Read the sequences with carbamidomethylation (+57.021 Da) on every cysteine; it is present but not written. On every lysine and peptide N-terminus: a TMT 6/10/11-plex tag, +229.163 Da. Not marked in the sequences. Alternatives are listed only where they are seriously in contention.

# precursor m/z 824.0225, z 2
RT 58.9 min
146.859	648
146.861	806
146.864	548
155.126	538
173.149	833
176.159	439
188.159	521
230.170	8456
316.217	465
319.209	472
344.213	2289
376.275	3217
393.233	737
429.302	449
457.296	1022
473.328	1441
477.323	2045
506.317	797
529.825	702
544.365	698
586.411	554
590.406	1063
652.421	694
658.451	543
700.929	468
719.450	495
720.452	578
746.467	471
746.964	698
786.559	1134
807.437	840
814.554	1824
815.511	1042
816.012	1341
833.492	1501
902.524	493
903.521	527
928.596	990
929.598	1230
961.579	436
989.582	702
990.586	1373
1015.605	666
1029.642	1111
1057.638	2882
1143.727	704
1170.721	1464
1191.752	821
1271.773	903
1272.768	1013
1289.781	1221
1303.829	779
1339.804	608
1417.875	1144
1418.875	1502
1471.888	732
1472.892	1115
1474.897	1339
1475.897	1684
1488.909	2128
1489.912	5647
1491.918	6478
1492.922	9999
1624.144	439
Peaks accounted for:
ion	m/z
y1	376.28
y2	477.32
y3	590.41
y4	719.45
y5	833.49
y7	1303.83
y7++	652.42
b1	344.21
b2	457.30
b3	814.55
b4	928.60
b5	1057.64
b6	1170.72
b7	1271.77
a1	316.22
a2	429.30
a3	786.56
a5	1029.64
parent-NH3++	815.51
tag ion	230.17
parent-NH3++ iso1	816.01
b7 iso1	1272.77
Candidate: NLKNEITK [high, 99%]
Mods: only the fixed ones
Theoretical neutral mass: 1646.0335 Da
Error: -1.9 ppm
Explained intensity: 40%
Bonds covered: 7 of 7
Observed mass: 1646.030 Da
Order not shown by the fragments: none

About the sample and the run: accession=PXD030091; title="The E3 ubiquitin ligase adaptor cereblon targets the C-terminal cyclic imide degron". Organisms in this study: Homo sapiens and Bos taurus. Sample conditions: strain: MM.1S; material: cells. Digestion enzyme: trypsin. Fragmentation: HCD; instrument: Orbitrap Fusion Lumos.